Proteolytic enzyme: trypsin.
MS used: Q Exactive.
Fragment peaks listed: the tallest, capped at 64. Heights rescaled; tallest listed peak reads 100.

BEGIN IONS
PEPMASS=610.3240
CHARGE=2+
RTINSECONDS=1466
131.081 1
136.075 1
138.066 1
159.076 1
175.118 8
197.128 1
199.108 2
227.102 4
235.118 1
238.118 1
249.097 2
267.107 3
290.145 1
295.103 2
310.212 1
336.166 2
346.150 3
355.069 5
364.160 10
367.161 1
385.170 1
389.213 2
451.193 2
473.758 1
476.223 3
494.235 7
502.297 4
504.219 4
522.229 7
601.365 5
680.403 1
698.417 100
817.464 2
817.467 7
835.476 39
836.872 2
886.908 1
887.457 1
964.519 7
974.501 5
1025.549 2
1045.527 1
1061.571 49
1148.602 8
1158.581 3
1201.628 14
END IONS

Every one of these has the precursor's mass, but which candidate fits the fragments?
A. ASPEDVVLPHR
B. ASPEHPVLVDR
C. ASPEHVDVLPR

B
Matched ions (b and y): 8 for A, 14 for B and 10 for C.

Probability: 0.99
Explained peaks:
131.081 a2
159.076 b2
175.118 y1
197.128 PV internal
199.108 PE-CO internal
227.102 PE internal
235.118 HP internal
238.118 b3-H2O
249.097 EH-H2O internal
267.107 EH internal
290.145 y2
310.212 PVL internal
346.150 PEH-H2O internal
364.160 PEH internal
367.161 b4-H2O
385.170 b4
389.213 y3
451.193 SPEH internal
473.758 y8-H2O++
494.235 a5
502.297 y4
504.219 b5-H2O
522.229 b5
601.365 y5
680.403 y6-H2O
698.417 y6
817.467 y7-H2O
835.476 y7
964.519 y8
1045.527 b10
1061.571 y9
1148.602 y10